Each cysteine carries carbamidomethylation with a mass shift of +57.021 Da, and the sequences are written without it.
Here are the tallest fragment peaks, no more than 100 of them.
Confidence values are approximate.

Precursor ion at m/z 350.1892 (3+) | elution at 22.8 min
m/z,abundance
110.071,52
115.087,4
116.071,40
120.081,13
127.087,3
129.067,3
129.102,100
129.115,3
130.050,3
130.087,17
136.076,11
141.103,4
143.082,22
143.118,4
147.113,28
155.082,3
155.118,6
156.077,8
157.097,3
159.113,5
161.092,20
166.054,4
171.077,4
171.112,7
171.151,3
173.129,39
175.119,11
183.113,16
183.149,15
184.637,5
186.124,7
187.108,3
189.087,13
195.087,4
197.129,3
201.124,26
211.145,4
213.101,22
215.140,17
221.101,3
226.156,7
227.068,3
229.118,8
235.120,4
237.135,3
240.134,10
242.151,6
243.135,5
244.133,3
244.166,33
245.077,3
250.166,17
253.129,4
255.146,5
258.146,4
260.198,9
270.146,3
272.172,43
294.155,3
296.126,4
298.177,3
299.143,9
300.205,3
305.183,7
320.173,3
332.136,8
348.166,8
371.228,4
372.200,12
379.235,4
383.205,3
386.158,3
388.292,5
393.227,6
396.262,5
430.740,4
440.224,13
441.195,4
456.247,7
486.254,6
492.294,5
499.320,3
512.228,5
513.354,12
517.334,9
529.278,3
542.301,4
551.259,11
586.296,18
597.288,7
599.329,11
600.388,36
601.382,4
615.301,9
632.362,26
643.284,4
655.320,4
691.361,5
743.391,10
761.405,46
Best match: STVEDEKLK
Confidence in the match: 0.99
Molecular formula: C44H77N11O18; Monoisotopic mass: 1047.5448 Da; Precursor mass error: +0.9 ppm; Intensity explained: 31%; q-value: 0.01; Neutral mass: 1047.546 Da; Order taken from the database: S1-T2
Fragment matches: y(1)-H2O 129.102 | y(1)-NH3 130.087 | y(1) 147.113 | a(2) 161.092 | b(2)-H2O 171.077 | b(2) 189.087 | y(4)-H2O 2+ 250.166 | y(2) 260.198 | b(3)-H2O 270.146 | EKL internal 371.228 | y(6)-H2O 2+ 372.200 | y(3) 388.292 | y(7) 2+ 430.740 | DEKL internal 486.254 | y(4)-H2O 499.320 | y(4) 517.334 | y(5) 632.362 | y(6)-H2O 743.391 | y(6) 761.405

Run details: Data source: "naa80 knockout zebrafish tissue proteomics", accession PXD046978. Source organism: Danio rerio. Sample conditions: material: gut; genotype: wild type. Peptides were generated by digestion with trypsin. Mass spectrometer: Orbitrap Exploris 480. Fragmentation method: HCD.